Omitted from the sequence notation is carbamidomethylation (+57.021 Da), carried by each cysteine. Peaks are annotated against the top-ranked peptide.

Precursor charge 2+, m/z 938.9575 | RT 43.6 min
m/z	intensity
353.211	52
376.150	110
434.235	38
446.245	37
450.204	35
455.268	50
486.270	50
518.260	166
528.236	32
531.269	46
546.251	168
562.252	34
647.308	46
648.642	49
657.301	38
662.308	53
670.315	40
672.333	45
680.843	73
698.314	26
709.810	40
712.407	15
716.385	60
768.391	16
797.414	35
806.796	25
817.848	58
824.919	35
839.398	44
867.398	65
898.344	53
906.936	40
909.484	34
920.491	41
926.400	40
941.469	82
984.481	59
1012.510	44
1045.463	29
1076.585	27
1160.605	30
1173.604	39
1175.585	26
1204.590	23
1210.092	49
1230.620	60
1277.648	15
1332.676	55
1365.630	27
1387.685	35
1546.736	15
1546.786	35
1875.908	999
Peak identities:
434.235	y4
909.484	y8
1173.604	y10 +YT
1230.620	y11 +G
546.251	b5
647.308	b6 +T
867.398	b8 +GY
528.236	b5-H2O
518.260	a5
839.398	a8
Potential peptides: {"APYDVTGYTLAYQMGVK": "good"}
PTMs: none
Chemical formula: C86H129N19O26S
Precursor mass error: -3.9 ppm
Intensity explained: 20%
Backbone bonds with an ion: 6 of 16
Protein match: M14 peptidase-family protein (CCNA_01036, A0A0H3C6B8)
Taxon: Caulobacter vibrioides
Residues the ladder does not order: A1-V5, L10-Q13, M14-K17

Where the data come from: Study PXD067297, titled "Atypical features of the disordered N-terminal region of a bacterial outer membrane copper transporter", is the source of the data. The sample originates from Caulobacter vibrioides NA1000. Sample details: strain: NA1000; medium: PYE. Digestion was done with trypsin. The instrument used was timsTOF Pro.